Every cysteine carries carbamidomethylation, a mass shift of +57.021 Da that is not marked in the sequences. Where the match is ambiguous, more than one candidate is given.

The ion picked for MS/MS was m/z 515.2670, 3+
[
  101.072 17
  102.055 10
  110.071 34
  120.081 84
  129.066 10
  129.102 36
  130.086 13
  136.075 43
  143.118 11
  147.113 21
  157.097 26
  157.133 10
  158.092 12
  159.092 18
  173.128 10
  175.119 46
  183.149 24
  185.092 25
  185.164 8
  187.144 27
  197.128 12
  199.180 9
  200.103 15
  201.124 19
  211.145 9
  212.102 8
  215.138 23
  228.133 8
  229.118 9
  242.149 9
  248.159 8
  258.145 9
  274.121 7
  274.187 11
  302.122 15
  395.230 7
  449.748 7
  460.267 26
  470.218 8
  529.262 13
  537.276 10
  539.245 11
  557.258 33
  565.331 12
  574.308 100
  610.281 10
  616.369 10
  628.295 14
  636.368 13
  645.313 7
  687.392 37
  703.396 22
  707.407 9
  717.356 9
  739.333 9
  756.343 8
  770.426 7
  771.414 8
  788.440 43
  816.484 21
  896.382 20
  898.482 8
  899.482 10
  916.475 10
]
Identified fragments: 101.072 Q immonium, 157.097 a2, 158.092 y1-17, 159.092 W immonium, 175.119 y1, 185.092 b2, 187.144 int. TL-28, 197.128 int. TL-18, 200.103 int. AQ, 215.138 int. TL, 228.133 int. LN, 242.149 int. GLA, 274.187 y2, 449.748 y7-18^2, 460.267 y3, 529.262 a6, 539.245 b6-18, 557.258 b6, 574.308 y4, 610.281 b7-18, 628.295 b7, 687.392 y5, 739.333 b8-17, 756.343 b8, 770.426 y6-18, 771.414 y6-17, 788.440 y6, 898.482 y7-18, 899.482 y7-17
Candidate: SPSN[Deamidated]GLAQTLNWVR, 0.95
Mods: deamidation on N4
Chemical formula: C67H106N20O22
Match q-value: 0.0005
Measured neutral mass: 1542.779 Da

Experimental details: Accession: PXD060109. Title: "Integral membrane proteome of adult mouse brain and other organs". The sample was obtained from Mus musculus. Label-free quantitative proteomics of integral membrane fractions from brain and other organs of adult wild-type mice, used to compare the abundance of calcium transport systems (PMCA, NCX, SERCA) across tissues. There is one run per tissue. Sample details: genotype: wild type; material: lung; extract: integral membrane fraction (carbonate-extracted); time: adult. Digested with trypsin.